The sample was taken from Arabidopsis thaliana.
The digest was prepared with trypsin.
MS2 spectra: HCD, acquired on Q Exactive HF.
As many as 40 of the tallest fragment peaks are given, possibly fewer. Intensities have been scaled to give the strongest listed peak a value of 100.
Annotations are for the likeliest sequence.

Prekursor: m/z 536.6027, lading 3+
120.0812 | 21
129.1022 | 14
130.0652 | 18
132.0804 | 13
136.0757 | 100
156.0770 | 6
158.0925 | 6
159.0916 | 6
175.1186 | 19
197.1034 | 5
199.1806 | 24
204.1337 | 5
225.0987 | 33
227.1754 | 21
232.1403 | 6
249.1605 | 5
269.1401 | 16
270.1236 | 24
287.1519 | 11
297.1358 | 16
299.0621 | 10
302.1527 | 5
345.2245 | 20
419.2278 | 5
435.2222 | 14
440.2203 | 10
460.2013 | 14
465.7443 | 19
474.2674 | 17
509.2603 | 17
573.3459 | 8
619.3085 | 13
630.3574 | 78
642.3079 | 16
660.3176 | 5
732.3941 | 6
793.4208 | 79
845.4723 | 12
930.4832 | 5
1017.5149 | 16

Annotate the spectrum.
* 175.1186 = y1 +R
* 232.1403 = y2 +G
* 345.2245 = y3 +L
* 474.2674 = y4 +E
* 630.3574 = y6 +GV
* 793.4208 = y7 +Y
* 930.4832 = y8 +H
* 465.7443 = y8(2+)
* 1017.5149 = y9 +S
* 509.2603 = y9(2+)
* 158.0925 = y1-NH3
* 297.1358 = b2-H2O
* 460.2013 = b3-H2O
* 660.3176 = b5-H2O
* 287.1519 = a2
* 197.1034 = int. SH-CO
* 225.0987 = int. SH
* 136.0757 = Imm-Y
* 159.0916 = Imm-W

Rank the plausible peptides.
QWYLSHYGVELGR
Confidence: almost certain

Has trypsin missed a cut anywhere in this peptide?
No.

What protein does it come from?
Small ribosomal subunit protein eS8z (RPS8A, Q93VG5), residues 112 to 124.

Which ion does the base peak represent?
The ion at m/z 136.0757 is Imm-Y, corresponding to the immonium ion of tyrosine.